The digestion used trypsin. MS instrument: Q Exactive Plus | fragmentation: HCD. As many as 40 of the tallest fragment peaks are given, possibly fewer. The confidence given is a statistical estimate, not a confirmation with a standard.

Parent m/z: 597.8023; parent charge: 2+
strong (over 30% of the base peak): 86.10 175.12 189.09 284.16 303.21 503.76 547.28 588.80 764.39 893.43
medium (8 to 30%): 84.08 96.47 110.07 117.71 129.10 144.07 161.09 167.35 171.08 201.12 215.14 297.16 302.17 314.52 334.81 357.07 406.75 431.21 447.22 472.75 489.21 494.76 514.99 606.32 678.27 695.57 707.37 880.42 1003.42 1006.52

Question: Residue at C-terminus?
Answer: Arginine, R.

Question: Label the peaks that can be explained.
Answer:
- y7, 764.39
- y2, 303.21
- y8, 893.43
- imm L/I, 86.10
- b3-H2O, 284.16
- y9++, 503.76
- b2, 189.09
- y10++, 547.28
- precursor-H2O++, 588.80
- y1, 175.12
- y9, 1006.52
- a2, 161.09
- y8++, 447.22
- y6, 707.37
- y5, 606.32
- b2-H2O, 171.08
- b4, 431.21
- imm K-NH3, 84.08
- y9-H2O++, 494.76
- b3, 302.17
- internal SL, 201.12

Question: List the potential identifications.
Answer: TSLEGTSTDKR
ID confidence: firm
Other candidates: nothing close

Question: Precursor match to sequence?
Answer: Expected m/z 597.8017; deviation +1.0 ppm.